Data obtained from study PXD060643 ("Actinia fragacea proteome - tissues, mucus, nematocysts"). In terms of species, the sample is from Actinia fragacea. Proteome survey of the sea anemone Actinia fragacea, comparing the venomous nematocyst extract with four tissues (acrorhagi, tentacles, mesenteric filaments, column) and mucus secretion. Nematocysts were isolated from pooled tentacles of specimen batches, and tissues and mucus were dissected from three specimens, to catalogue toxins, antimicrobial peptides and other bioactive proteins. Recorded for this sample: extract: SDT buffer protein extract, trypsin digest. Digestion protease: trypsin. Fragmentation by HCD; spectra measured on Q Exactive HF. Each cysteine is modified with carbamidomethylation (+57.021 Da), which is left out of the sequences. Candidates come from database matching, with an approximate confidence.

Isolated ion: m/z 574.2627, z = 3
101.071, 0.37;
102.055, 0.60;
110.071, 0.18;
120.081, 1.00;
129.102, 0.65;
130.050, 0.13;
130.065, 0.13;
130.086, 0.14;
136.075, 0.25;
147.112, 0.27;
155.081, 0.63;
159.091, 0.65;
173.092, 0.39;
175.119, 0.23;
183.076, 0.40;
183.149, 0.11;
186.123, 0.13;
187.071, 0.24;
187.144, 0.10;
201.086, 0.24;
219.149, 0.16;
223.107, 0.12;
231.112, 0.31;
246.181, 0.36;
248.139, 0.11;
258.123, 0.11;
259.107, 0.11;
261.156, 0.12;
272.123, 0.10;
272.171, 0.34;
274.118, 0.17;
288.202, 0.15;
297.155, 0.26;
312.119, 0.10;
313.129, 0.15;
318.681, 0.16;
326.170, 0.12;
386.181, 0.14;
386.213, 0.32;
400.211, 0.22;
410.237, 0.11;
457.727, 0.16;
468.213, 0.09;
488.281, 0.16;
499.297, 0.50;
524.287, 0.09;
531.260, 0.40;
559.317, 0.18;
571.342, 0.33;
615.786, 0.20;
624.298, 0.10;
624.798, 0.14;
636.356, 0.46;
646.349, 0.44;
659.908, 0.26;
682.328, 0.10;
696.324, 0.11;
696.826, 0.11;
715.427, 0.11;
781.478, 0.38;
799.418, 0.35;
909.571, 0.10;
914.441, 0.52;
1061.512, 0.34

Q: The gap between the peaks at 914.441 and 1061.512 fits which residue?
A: That is a gap of 147.071, so it matches phenylalanine (F) (residue mass 147.068).

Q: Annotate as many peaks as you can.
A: 175.12 [y1], 272.17 [y2], 386.21 [y3], 499.30 [y4], 636.36 [y5], 318.68 [y5^2], 799.42 [y6], 400.21 [y6^2], 914.44 [y7], 457.73 [y7^2], 1061.51 [y8], 531.26 [y8^2], 624.30 [y9^2], 696.32 [y11^2], 201.09 [b2], 615.79 [y9-NH3^2], 183.08 [b2-H2O], 312.12 [b3-H2O], 102.06 [a1], 173.09 [a2], 187.07 [int(EG)], 274.12 [int(SW)], 110.07 [immonium H], 120.08 [immonium F], 136.08 [immonium Y], 159.09 [immonium W], 624.80 [y9^2 iso1], 696.83 [y11^2 iso1]

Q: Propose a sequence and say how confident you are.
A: {"EAEGSWFDYHLNPR": "99%"}

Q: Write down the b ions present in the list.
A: b2.

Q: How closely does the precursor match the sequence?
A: The computed m/z is 574.2620; the error is therefore +1.2 ppm.

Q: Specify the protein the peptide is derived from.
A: Nck-associated protein 1 homolog isoform X2 (LOC116294716, A0A6P8I037, Actinia tenebrosa), residues 1293 to 1306.

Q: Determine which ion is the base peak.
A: The ion immonium F accounts for m/z 120.081: the immonium ion of phenylalanine.